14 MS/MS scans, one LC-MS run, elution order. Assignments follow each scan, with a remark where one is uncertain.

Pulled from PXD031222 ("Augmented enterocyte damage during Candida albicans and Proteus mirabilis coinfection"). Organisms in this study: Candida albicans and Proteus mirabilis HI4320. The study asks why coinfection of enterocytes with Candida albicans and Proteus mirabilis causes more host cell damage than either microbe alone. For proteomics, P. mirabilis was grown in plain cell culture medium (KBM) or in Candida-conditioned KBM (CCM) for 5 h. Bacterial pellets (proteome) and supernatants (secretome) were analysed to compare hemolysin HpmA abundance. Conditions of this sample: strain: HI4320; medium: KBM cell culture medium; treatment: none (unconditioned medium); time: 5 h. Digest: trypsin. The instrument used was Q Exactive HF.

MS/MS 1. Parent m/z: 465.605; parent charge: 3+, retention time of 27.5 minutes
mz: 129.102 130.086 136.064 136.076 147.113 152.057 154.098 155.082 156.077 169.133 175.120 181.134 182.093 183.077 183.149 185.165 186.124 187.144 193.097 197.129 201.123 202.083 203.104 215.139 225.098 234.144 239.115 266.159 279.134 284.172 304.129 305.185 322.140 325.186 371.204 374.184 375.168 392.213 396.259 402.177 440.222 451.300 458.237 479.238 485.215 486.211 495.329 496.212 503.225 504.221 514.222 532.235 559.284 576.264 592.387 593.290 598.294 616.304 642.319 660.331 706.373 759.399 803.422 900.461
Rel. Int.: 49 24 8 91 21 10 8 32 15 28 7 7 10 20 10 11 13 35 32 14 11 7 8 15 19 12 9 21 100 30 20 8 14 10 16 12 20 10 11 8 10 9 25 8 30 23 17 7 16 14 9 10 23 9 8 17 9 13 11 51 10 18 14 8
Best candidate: IGKPVPPLNSSASK
Confidence in the match: 90%
Explained intensity: 18% | Protein: Queuine tRNA-ribosyltransferase (tgt, B4EU13) | Organism: Proteus mirabilis | Precursor neutral mass: 1393.793 Da | Order not shown by the fragments: I1-P4
Peak assignments: {"y1-18": 129.102, "y1-17": 130.086, "y1": 147.113, "y2": 234.144, "y3": 305.185, "y4": 392.213, "b4": 396.259, "y5": 479.238, "b5": 495.329, "y6-17": 576.264, "b6": 592.387, "y6": 593.290, "y7": 706.373, "y8": 803.422}
Probably co-isolated: QAGYTLVTTSSHK (3+), giving y2 284.172, y3 371.204, y4 458.237, y5 559.284, y6 660.331, y7 759.399

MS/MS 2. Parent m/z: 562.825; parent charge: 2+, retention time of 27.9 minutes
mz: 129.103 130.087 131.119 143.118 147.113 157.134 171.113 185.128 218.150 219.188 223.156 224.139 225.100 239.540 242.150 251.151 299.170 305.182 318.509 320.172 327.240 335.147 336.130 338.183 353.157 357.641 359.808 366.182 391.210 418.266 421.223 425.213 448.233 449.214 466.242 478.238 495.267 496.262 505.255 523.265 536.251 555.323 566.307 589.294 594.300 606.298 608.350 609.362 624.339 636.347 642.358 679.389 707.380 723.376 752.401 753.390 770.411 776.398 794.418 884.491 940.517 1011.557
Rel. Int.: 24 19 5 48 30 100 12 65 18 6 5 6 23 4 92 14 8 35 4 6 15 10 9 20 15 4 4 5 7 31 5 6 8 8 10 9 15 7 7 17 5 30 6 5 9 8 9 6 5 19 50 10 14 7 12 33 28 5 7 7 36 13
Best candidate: LAGLQSHLSAK
Confidence in the match: 99%
Explained intensity: 78% | Protein: Integration host factor subunit beta (ihfB, B4ET28) | Organism: Proteus mirabilis | Precursor neutral mass: 1123.635 Da | Order not shown by the fragments: none
Peak assignments: {"y1-18": 129.103, "y1-17": 130.087, "int GL-28": 143.118, "y1": 147.113, "a2": 157.134, "int GL": 171.113, "b2": 185.128, "y2": 218.150, "int HL-28": 223.156, "b3-18": 224.139, "int SH": 225.100, "b3": 242.150, "int HL": 251.151, "int GLQ": 299.170, "y3": 305.182, "int SHL-18": 320.172, "int QSH-18": 335.147, "int SHL": 338.183, "int QSH": 353.157, "y4": 418.266, "int SHLS": 425.213, "int LQSH": 466.242, "y5": 555.323, "y6-18": 624.339, "y6": 642.358, "a7": 679.389, "b7": 707.380, "y7-18": 752.401, "y7-17": 753.390, "y7": 770.411, "y9": 940.517, "y10": 1011.557}

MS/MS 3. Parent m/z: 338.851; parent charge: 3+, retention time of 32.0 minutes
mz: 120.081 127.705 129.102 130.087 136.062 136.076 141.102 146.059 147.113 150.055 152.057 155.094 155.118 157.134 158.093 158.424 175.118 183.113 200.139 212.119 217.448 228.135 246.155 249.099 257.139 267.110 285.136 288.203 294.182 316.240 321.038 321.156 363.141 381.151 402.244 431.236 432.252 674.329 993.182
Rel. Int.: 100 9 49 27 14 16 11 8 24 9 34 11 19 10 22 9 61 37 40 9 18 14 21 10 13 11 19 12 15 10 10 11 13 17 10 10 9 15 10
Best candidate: ININEHFK
Confidence in the match: 99%
Explained intensity: 42% | Protein: Thiol:disulfide interchange protein (dsbC, B4F0M9) | Organism: Proteus mirabilis | Precursor neutral mass: 1013.531 Da | Order not shown by the fragments: I1-N2, N4-E5
Peak assignments: {"immonium F": 120.081, "y1-18": 129.102, "y1-17": 130.087, "y1": 147.113, "a2": 200.139, "b2": 228.135, "y2": 294.182, "int NEH-18": 363.141, "int NEH": 381.151, "y3": 431.236, "y5": 674.329}

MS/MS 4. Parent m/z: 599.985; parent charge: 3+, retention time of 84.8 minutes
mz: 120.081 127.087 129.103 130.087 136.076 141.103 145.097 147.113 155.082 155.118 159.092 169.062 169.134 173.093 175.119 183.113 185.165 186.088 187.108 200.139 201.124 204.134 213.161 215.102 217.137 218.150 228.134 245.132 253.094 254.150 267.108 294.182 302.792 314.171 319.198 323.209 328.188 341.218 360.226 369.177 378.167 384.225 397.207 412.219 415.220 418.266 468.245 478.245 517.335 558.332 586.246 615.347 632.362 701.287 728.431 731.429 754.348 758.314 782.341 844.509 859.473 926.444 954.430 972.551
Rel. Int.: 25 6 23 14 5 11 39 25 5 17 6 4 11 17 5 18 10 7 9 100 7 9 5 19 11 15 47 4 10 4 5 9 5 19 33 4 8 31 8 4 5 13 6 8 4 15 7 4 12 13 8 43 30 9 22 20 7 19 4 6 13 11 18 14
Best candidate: TAFEHDGPVIVDVVTAK
Confidence in the match: 99%
Explained intensity: 52% | Protein: Pyruvate dehydrogenase [ubiquinone] (poxB, B4F191) | Organism: Proteus mirabilis | Precursor neutral mass: 1796.933 Da | Order not shown by the fragments: T1-A2, F3-D6, P8-V9
Peak assignments: {"immonium F": 120.081, "y1-18": 129.103, "y1-17": 130.087, "a2": 145.097, "y1": 147.113, "b2-18": 155.082, "b2": 173.093, "y2-18": 200.139, "y2-17": 201.124, "y2": 218.150, "int GPV": 254.150, "int VDV": 314.171, "y3": 319.198, "int IVD": 328.188, "int DGPV": 369.177, "int DVVT": 415.220, "y4": 418.266, "y5": 517.335, "y6": 632.362, "b6": 701.287, "y7": 731.429, "b7": 758.314, "y8": 844.509, "a9": 926.444, "b9": 954.430}
Probably co-isolated: NILMIGPTGVGK (2+), giving y2 204.134, b2 228.134, b3 341.218, y4 360.226, y7 615.347, y8 728.431, y9 859.473, y10 972.551

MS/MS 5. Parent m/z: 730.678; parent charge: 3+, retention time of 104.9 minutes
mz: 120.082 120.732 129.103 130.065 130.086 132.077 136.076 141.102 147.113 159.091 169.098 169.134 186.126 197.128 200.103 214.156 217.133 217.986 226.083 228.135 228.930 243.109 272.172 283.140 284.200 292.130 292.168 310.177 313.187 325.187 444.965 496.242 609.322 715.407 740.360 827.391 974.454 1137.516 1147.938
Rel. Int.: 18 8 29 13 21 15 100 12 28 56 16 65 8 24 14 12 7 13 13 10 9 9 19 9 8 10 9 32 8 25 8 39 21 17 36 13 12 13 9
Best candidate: NQGNHHWMTYAQLLGEYK
Confidence in the match: 90%
Explained intensity: 48% | Protein: Gamma-glutamylcyclotransferase family protein YtfP (PMI3392, B4F293) | Organism: Proteus mirabilis | Precursor neutral mass: 2189.012 Da | Order not shown by the fragments: N1-Q2, G3-L13, G15-E16
Peak assignments: {"y1-18": 129.103, "y1-17": 130.086, "immonium Y": 136.076, "y1": 147.113, "immonium W": 159.091, "int AQ": 200.103, "b2-17": 226.083, "b2": 243.109, "y2": 310.177, "int AQL": 313.187, "y4": 496.242, "y5": 609.322, "y16^2+": 974.454}

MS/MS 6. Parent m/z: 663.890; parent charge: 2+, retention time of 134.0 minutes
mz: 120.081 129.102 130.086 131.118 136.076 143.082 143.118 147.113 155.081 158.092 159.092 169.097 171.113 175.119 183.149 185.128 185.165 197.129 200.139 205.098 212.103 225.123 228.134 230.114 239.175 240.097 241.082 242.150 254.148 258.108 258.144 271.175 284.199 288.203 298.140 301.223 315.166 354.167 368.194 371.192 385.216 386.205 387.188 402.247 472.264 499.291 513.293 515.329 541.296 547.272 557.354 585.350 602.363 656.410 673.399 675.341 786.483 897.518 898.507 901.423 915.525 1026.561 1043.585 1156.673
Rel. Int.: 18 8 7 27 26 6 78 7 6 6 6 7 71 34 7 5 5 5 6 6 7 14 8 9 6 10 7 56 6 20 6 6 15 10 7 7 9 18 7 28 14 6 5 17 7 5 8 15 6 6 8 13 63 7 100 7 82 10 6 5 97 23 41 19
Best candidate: AVLQELASLNIR
Confidence in the match: 99%
Explained intensity: 75% | Protein: D-lactate dehydrogenase (ldhA, B4ETR2) | Organism: Proteus mirabilis | Precursor neutral mass: 1325.765 Da | Order not shown by the fragments: A1-V2
Peak assignments: {"a2": 143.118, "y1-17": 158.092, "b2": 171.113, "y1": 175.119, "int LA": 185.128, "int LN-28": 200.139, "int LN": 228.134, "int QE-28": 230.114, "int QE-18": 240.097, "int LQ": 242.150, "int QE": 258.108, "y2-17": 271.175, "b3": 284.199, "y2": 288.203, "int SLN": 315.166, "int LQE": 371.192, "y3-17": 385.216, "int ASLN": 386.205, "y3": 402.247, "y9-18^2+": 513.293, "y4": 515.329, "b5": 541.296, "y5": 602.363, "y6": 673.399, "y7": 786.483, "y8-18": 897.518, "y8-17": 898.507, "y8": 915.525, "y9-17": 1026.561, "y9": 1043.585, "y10": 1156.673}

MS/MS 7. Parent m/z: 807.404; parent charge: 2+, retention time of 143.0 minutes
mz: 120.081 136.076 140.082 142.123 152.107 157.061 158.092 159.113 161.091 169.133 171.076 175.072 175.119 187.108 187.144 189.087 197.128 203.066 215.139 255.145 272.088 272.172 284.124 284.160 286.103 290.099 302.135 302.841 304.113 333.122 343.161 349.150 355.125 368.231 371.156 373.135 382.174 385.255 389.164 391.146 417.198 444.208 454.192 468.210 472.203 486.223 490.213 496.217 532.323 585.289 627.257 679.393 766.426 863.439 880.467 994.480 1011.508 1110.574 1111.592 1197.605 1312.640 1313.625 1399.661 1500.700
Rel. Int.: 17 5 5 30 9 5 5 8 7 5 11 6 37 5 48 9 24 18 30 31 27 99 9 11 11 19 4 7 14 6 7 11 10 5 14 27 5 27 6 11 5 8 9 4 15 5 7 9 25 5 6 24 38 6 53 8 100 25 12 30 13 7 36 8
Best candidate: ITSDSVMNSFFIPR
Confidence in the match: 99%
Explained intensity: 83% | Protein: Ubiquinol oxidase subunit 2 (cyoA, B4EU46) | Organism: Proteus mirabilis | Precursor neutral mass: 1612.793 Da | Order not shown by the fragments: none
Peak assignments: {"immonium F": 120.081, "y1-17": 158.092, "int SV-28": 159.113, "int TS-28": 161.091, "int TS-18": 171.076, "int SD-28": 175.072, "y1": 175.119, "int SV": 187.108, "a2": 187.144, "int TS": 189.087, "b2-18": 197.128, "int SD": 203.066, "b2": 215.139, "y2-17": 255.145, "int SDS-18": 272.088, "y2": 272.172, "int DSV-18": 284.124, "b3-18": 284.160, "int TSD-18": 286.103, "int SDS": 290.099, "int DSV": 302.135, "int TSD": 304.113, "int MNS": 333.122, "int NSF": 349.150, "y3-17": 368.231, "int SFF": 382.174, "y3": 385.255, "int SDSV": 389.164, "int TSDS": 391.146, "b4": 417.198, "b5-18": 486.223, "int NSFF": 496.217, "y4": 532.323, "b6-18": 585.289, "y5": 679.393, "y6": 766.426, "y7-17": 863.439, "y7": 880.467, "y8-17": 994.480, "y8": 1011.508, "y9": 1110.574, "y10": 1197.605, "y11": 1312.640, "y12": 1399.661, "y13": 1500.700}

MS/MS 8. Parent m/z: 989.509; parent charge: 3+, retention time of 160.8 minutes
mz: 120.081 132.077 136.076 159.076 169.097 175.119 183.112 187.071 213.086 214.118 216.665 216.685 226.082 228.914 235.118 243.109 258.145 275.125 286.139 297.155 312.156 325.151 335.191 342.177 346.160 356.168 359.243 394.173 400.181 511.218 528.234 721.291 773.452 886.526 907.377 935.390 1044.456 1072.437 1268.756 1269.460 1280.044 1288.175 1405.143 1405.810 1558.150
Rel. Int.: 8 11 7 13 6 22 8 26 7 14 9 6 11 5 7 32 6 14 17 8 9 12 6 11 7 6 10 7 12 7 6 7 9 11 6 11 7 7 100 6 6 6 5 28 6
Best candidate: GEVNQVSVYDDFAHHPTAILATLEALR
Confidence in the match: 90%
Explained intensity: 68% | Protein: UDP-N-acetylmuramate--L-alanyl-gamma-D-glutamyl-meso-2,6-diaminoheptandioate ligase (mpl, B4F299) | Organism: Proteus mirabilis | Precursor neutral mass: 2965.505 Da | Order not shown by the fragments: G1-E2, V6-H14, P16-I19, A21-E24, A25-L26
Peak assignments: {"immonium F": 120.081, "immonium Y": 136.076, "a2": 159.076, "y1": 175.119, "b2": 187.071, "int VN": 214.118, "int HP": 235.118, "int NQ": 243.109, "a3": 258.145, "int HH": 275.125, "b3": 286.139, "int VNQ": 342.177, "int AHH": 346.160, "int FAH": 356.168, "y3": 359.243, "b4": 400.181, "b5-17": 511.218, "b5": 528.234, "y7": 773.452, "y8": 886.526, "y12": 1268.756, "y13": 1405.810}

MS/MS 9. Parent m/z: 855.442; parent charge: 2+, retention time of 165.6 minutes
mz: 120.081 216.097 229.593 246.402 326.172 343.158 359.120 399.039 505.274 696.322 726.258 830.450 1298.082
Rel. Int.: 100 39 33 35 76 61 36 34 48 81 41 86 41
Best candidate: [Gln->pyro-Glu]-QILDNELAPLDINMK
Confidence in the match: 60%
Also possible: another sequence or form - 40%
Precursor neutral mass: 1708.869 Da
Peak assignments: {"int PLD": 326.172, "int LDN": 343.158, "int DNE": 359.120, "y4": 505.274, "b6": 696.322, "y7": 830.450}

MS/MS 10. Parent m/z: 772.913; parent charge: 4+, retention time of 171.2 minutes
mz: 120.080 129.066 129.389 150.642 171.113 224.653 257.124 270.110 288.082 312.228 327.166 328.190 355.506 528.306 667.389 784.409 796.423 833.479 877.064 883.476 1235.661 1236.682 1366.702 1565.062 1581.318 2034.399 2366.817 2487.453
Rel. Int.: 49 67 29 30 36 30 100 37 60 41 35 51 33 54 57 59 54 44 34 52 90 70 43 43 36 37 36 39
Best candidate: GAQVTDIVVLVVAADDGVMPQTIEAIQHAK
Confidence in the match: 90%
Explained intensity: 43% | Protein: Translation initiation factor IF-2 (infB, B4F2B9) | Organism: Proteus mirabilis | Precursor neutral mass: 3087.623 Da | Order not shown by the fragments: G1-A2, V4-V8, L10-V18, P20-I23, A25-K30
Peak assignments: {"b2": 129.066, "b3": 257.124, "int DDG": 288.082, "y6": 667.389, "b8": 784.409, "y7": 796.423, "b9": 883.476, "y11": 1235.661, "y12": 1366.702}

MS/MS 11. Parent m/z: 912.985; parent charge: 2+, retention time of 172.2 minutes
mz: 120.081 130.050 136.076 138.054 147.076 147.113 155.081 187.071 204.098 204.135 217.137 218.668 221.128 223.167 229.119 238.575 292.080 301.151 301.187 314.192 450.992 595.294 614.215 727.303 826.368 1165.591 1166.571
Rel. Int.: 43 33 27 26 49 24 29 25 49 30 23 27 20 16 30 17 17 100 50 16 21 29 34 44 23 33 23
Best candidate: [Gln->pyro-Glu]-QSHYDLVLLDLMLPGK
Confidence in the match: 90%
Explained intensity: 27% | Protein: Two-component system response regulator (baeR, B4EYA3) | Organism: Proteus mirabilis | Precursor neutral mass: 1823.955 Da | Order not shown by the fragments: Q1-D5, L8-L13
Peak assignments: {"immonium Y": 136.076, "y1": 147.113, "y2": 204.135, "y3": 301.187, "b5": 614.215, "b6": 727.303, "b7": 826.368}

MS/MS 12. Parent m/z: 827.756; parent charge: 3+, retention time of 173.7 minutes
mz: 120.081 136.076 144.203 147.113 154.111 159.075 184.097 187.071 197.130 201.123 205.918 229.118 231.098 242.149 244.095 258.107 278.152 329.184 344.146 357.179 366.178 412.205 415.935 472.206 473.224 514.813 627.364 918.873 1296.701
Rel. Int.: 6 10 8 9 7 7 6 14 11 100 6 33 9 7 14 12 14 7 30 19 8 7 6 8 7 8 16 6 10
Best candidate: DLDAGLLTEEQAQELIDHLVMK
Confidence in the match: 90%
Explained intensity: 78% | Protein: Formate acetyltransferase (pflB, B4EV98) | Organism: Proteus mirabilis | Precursor neutral mass: 2480.246 Da | Order not shown by the fragments: D1-L2, A4-G5, L6-Q11, A12-D17, H18-V20
Peak assignments: {"y1": 147.113, "int DA-28": 159.075, "int DA": 187.071, "a2": 201.123, "b2": 229.118, "int TE": 231.098, "int AGL": 242.149, "int DAG": 244.095, "int EQ": 258.107, "y2": 278.152, "b3": 344.146, "int LDAG": 357.179, "int IDH": 366.178, "b5": 472.206, "int LTEE": 473.224, "y5": 627.364, "y11": 1296.701}

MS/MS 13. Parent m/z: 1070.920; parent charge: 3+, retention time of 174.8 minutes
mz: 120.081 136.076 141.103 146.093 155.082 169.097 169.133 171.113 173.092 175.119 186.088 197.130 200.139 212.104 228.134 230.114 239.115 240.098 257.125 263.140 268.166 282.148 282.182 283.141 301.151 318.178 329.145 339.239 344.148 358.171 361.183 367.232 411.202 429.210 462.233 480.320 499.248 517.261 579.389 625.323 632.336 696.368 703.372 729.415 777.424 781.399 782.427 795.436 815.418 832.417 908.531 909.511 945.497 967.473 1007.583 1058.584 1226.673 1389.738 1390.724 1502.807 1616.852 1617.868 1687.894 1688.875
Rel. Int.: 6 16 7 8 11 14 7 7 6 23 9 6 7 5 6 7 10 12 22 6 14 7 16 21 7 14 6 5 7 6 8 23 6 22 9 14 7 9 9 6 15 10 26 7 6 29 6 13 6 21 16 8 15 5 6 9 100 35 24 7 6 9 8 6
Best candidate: ATQQPVAVIVTSGTAVANLYPALIEAGLTGER
Confidence in the match: 99%
Explained intensity: 75% | Protein: 2-succinyl-5-enolpyruvyl-6-hydroxy-3-cyclohexene-1-carboxylate synthase (menD, B4EZ42) | Organism: Proteus mirabilis | Precursor neutral mass: 3209.738 Da | Order not shown by the fragments: A1-T2, P5-V6, I9-V10, T11-V16, P21-A22, G27-L28, G30-E31
Peak assignments: {"immonium Y": 136.076, "int PA-28": 141.103, "b2-18": 155.082, "int PA": 169.097, "int PV-28": 169.133, "int VA": 171.113, "b2": 173.092, "y1": 175.119, "int AN": 186.088, "int PV": 197.130, "int NL-28": 200.139, "int TQ-18": 212.104, "int NL": 228.134, "int TQ": 230.114, "int QQ": 257.125, "int PVA": 268.166, "int PAL": 282.182, "b3-18": 283.141, "b3": 301.151, "int TQQ": 358.171, "y3": 361.183, "int PVAV": 367.232, "b4-18": 411.202, "b4": 429.210, "y4": 462.233, "int PVAVI": 480.320, "int PVAVIV": 579.389, "b6": 625.323, "y6": 632.336, "b7": 696.368, "y7": 703.372, "b8-18": 777.424, "b8": 795.436, "y8": 832.417, "y9": 945.497, "b10": 1007.583, "y10": 1058.584, "y12": 1226.673, "y13": 1389.738, "y14": 1502.807, "y15": 1616.852, "y15 isotope": 1617.868, "y16": 1687.894}

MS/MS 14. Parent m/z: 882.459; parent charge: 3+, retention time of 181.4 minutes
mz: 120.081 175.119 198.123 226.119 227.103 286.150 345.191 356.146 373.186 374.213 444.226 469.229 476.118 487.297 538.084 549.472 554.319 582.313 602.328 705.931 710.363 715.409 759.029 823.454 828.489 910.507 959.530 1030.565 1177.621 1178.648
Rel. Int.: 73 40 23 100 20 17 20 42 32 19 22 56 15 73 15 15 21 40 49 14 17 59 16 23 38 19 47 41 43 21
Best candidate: IPEELLQSFGEPQFAMLLDLAQR
Confidence in the match: 99%
Explained intensity: 85% | Protein: YcgL domain-containing protein PMI1171 (PMI1171, B4EVV8) | Organism: Proteus mirabilis | Precursor neutral mass: 2644.355 Da | Order not shown by the fragments: I1-E4, L6-Q7, S8-Q13, A21-Q22
Peak assignments: {"immonium F": 120.081, "y1": 175.119, "int PQ-28": 198.123, "int PQ": 226.119, "int PE": 227.103, "y2-17": 286.150, "int PEE": 356.146, "int PQF": 373.186, "y3": 374.213, "int PQFA": 444.226, "b4": 469.229, "y4": 487.297, "a5": 554.319, "b5": 582.313, "y5": 602.328, "y6": 715.409, "b7": 823.454, "y7": 828.489, "y8": 959.530, "y9": 1030.565, "y10": 1177.621}